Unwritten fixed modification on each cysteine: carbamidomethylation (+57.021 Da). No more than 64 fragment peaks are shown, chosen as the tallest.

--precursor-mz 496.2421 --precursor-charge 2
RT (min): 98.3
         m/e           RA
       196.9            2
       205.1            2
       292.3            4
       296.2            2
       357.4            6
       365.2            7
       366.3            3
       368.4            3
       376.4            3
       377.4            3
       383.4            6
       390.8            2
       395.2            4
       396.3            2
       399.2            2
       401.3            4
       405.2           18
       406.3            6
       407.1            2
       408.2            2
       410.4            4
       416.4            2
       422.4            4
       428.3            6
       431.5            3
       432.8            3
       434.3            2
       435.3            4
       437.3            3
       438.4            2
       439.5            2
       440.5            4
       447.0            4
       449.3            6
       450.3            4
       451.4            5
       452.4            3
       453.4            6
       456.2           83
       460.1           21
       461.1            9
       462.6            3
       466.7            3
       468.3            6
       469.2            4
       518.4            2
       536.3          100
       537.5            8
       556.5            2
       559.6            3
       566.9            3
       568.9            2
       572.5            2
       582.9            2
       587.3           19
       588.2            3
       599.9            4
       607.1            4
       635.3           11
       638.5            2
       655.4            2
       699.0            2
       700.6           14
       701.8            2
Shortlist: {"GADLVMLSGE": "99%"}
Formula: C41H70N10O16S
Theoretical neutral mass: 990.4692 Da
Intensity explained: 58%
Backbone bonds with an ion: 5 of 9
Protein match: Pyruvate kinase (pyk1, Q10208)
Protein positions: 332-341
Taxon: Schizosaccharomyces pombe
Neutral mass: 990.470 Da
Order not fixed by the main ion series: G1-L4, G9-E10
Fragment assignments: 205.1 -> y2, 292.3 -> y3, 405.2 -> y4, 536.3 -> y5, 635.3 -> y6, 357.4 -> b4, 456.2 -> b5, 587.3 -> b6, 700.6 -> b7, 406.3 -> y4 M+1, 537.5 -> y5 M+1, 588.2 -> b6 M+1

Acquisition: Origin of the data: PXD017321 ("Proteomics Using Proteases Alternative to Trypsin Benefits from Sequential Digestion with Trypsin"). The biological material was derived from Schizosaccharomyces pombe OY26. The sample: strain: oy26; material: whole cell lysate; extract: in-gel digest with GluC. Peptides were produced with Glu-C as the protease. Peptides were fragmented with CID and the spectra were recorded on LTQ Orbitrap Elite. Fragment masses are of low resolution, good to about 0.5 m/z.